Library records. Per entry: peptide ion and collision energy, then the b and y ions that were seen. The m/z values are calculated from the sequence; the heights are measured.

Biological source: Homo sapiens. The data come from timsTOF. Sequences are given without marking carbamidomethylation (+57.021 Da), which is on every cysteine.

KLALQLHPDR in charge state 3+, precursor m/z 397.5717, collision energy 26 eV
<262.632, 449> (y4²⁺)
<290.146, 490> (y2)
<383.204, 999> (y6²⁺)
<387.199, 729> (y3)
<426.307, 463> (b4)
<475.264, 586> (y8²⁺)
<524.258, 417> (y4)
<531.806, 486> (y9²⁺)
<637.342, 316> (y5)
<667.450, 229> (b6)
<765.400, 431> (y6)
<878.484, 325> (y7)
<949.521, 527> (y8)

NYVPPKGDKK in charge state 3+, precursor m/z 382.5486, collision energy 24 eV
<275.208, 435> (y2)
<336.706, 935> (y6²⁺)
<385.232, 774> (y7²⁺)
<434.766, 435> (y8²⁺)
<447.256, 862> (y4)
<575.351, 500> (y5)
<672.404, 999> (y6)
<769.457, 346> (y7)

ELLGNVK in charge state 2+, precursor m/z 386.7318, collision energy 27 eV
<246.181, 146> (y2)
<356.218, 179> (b3)
<417.246, 850> (y4)
<530.330, 999> (y5)
<643.414, 296> (y6)

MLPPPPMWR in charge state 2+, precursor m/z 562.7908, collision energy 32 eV
<245.132, 313> (b2)
<439.237, 211> (b4)
<492.239, 224> (y3)
<589.292, 489> (y4)
<686.344, 408> (y5)
<783.397, 999> (y6)
<880.450, 605> (y7)

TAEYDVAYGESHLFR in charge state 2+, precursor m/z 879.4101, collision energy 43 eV
<302.135, 463> (b3)
<322.187, 543> (y2)
<435.271, 583> (y3)
<580.225, 322> (b5)
<659.362, 503> (y5)
<679.293, 617> (b6)
<750.330, 711> (b7)
<788.405, 315> (y6)
<845.426, 999> (y7)
<970.415, 389> (b9)
<1008.490, 463> (y8)
<1079.527, 577> (y9)
<1178.595, 375> (y10)
<1293.622, 335> (y11)
<1456.686, 322> (y12)

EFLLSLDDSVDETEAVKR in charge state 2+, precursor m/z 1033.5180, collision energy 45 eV
<277.118, 999> (b2)
<590.318, 642> (b5)
<832.452, 380> (y7)
<1046.548, 642> (y9)
<1133.580, 904> (y10)
<1363.634, 404> (y12)
<1563.750, 523> (y14)

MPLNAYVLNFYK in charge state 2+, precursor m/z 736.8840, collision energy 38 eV
<229.101, 928> (b2)
<310.176, 559> (y2)
<342.185, 672> (b3)
<456.228, 571> (b4)
<457.245, 511> (y3)
<527.265, 345> (b5)
<571.287, 999> (y4)
<684.372, 410> (y5)
<690.328, 565> (b6)
<783.440, 274> (y6)
<789.396, 470> (b7)
<902.480, 416> (b8)
<946.503, 547> (y7)
<1016.523, 184> (b9)
<1017.540, 339> (y8)
<1131.583, 256> (y9)
<1163.592, 238> (b10)
<1244.667, 357> (y10)
<1326.655, 321> (b11)
<1341.720, 327> (y11)

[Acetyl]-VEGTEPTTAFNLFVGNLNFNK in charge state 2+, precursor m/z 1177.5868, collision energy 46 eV
<261.156, 431> (y2)
<408.224, 586> (y3)
<429.198, 907> (b4)
<522.267, 310> (y4)
<558.241, 999> (b5)
<635.351, 517> (y5)
<749.394, 505> (y6)
<756.341, 580> (b7)
<806.416, 626> (y7)
<857.389, 528> (b8)
<905.484, 419> (y8)
<928.426, 218> (b9)
<1052.552, 442> (y9)
<1075.494, 190> (b10)
<1165.636, 207> (y10)
<1189.537, 379> (b11)
<1279.679, 344> (y11)
<1302.621, 431> (b12)
<1426.748, 224> (y12)
<1449.690, 247> (b13)
<1497.785, 155> (y13)

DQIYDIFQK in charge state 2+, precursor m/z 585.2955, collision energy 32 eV
<244.093, 340> (b2)
<275.171, 181> (y2)
<357.177, 89> (b3)
<422.240, 499> (y3)
<520.240, 101> (b4)
<535.324, 300> (y4)
<635.267, 123> (b5)
<650.351, 463> (y5)
<748.351, 80> (b6)
<813.414, 999> (y6)
<895.420, 94> (b7)
<926.498, 381> (y7)

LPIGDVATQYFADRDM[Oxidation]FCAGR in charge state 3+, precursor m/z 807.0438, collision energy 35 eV
<324.228, 281> (b3)
<381.250, 584> (b4)
<463.208, 999> (y4)
<496.277, 500> (b5)
<514.724, 767> (y8²⁺)
<595.345, 471> (b6)
<666.382, 485> (b7)
<905.427, 795> (b16²⁺)
<912.893, 999> (y15²⁺)
<962.427, 535> (y16²⁺)
<1019.941, 492> (y17²⁺)
<1048.452, 718> (y18²⁺)
<1058.977, 633> (b18²⁺)
<1104.994, 908> (y19²⁺)
<1153.520, 542> (y20²⁺)